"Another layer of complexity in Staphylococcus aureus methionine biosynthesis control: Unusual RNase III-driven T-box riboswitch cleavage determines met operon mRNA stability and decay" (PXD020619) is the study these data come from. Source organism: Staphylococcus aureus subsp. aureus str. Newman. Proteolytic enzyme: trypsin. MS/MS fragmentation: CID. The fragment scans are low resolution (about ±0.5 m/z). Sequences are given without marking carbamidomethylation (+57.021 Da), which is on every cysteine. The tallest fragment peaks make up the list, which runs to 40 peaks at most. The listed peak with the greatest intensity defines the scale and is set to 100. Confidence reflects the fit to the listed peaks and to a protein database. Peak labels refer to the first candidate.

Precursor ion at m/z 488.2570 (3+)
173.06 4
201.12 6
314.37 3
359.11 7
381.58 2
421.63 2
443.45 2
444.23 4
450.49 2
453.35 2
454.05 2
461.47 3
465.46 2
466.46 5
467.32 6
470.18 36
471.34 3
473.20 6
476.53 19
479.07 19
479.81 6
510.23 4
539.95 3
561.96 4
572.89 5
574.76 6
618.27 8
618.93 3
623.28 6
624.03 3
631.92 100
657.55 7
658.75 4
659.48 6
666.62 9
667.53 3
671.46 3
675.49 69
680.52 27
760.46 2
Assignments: y6 = 659.48; y8++ = 453.35; y11++ = 631.92; y12++ = 675.49; b2 = 201.12; y12-H2O++ = 666.62; a2 = 173.06
Peptide matches:
1) LSNENFVSKAPEK, probability 99%
PTMs: none
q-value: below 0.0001